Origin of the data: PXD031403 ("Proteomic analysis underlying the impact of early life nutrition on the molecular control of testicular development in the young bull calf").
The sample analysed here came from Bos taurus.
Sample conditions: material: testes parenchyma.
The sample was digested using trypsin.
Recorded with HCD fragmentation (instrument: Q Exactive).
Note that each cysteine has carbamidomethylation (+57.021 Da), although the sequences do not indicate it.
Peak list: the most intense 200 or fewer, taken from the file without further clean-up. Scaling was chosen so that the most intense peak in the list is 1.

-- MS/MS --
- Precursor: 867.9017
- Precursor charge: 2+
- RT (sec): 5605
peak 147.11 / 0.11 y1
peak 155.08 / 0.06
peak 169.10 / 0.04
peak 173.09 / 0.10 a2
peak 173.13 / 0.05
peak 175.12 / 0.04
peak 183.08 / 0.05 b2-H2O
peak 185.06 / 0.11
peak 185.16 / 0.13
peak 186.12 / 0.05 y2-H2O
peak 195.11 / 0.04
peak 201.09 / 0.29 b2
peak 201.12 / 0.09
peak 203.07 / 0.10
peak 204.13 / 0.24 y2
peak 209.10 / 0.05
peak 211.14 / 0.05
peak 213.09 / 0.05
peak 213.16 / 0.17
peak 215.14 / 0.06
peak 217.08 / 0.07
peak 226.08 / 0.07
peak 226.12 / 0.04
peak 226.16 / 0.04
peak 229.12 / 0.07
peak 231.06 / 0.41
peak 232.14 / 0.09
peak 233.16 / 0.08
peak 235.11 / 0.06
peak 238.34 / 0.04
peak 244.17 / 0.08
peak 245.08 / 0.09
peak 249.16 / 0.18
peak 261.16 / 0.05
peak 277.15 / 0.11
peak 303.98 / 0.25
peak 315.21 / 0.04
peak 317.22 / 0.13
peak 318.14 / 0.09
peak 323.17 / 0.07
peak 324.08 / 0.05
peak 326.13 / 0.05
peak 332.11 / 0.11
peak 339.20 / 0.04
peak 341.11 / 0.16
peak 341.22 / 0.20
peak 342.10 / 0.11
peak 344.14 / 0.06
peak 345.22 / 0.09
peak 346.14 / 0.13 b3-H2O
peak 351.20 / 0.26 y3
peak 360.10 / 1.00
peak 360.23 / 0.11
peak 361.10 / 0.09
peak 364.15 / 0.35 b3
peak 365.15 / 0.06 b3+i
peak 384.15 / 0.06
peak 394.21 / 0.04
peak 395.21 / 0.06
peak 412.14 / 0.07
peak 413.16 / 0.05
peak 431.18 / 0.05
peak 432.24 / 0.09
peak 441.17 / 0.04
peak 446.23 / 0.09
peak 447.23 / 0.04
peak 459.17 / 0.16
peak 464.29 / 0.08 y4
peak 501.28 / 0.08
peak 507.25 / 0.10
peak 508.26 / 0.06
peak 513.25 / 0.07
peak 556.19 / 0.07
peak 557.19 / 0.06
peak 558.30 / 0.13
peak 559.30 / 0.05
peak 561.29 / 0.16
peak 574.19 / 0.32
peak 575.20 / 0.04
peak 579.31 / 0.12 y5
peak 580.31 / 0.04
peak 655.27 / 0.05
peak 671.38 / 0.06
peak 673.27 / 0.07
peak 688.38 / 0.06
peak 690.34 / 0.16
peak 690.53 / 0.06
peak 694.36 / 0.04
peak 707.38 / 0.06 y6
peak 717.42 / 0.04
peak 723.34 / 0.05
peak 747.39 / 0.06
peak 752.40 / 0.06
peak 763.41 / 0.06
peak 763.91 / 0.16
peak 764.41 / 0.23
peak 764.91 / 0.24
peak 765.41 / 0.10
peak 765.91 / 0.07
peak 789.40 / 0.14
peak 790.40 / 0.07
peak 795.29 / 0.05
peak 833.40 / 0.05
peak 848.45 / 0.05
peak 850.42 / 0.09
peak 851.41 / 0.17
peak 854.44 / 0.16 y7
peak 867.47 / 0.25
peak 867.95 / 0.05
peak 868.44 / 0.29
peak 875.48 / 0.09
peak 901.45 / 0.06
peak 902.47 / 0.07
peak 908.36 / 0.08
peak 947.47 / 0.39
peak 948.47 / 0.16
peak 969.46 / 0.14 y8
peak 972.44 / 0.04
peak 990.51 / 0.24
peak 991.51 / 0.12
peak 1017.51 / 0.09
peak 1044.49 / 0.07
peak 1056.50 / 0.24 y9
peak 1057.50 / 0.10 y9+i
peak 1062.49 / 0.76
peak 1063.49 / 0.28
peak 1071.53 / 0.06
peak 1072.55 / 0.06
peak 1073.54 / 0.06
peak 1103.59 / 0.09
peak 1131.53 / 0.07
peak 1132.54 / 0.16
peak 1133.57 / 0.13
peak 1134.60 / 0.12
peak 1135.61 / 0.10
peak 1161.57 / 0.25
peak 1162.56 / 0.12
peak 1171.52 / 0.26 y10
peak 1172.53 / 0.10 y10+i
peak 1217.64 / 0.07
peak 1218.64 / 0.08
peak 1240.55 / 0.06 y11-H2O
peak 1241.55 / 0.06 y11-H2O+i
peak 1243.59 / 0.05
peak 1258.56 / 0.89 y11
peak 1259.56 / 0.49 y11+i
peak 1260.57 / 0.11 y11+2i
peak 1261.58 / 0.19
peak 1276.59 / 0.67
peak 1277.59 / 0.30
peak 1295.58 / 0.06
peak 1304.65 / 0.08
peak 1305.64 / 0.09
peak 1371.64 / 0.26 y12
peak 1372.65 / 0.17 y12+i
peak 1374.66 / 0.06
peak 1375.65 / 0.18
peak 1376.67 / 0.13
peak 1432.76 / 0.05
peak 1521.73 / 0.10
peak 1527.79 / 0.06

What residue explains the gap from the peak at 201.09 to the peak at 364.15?
Subtraction gives 163.06, which matches the residue mass of tyrosine (Y) (163.06).

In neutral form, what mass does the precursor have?
1733.789 Da. Working: subtract the proton mass 1.00728 from the m/z, then multiply by 2.

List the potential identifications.
EAYLSDSDFQDIFGK
Estimated confidence: 90%

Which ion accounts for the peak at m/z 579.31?
That's y5 at m/z 579.31, in other words the last 5 residues (DIFGK), charge 1+.

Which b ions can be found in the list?
b2 and b3.

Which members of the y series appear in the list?
y1, y2, y3, y4, y5, y6, y7, y8, y9, y10, y11 and y12.

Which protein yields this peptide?
Villin like (VILL, A0A3Q1M397), residues 852 to 866.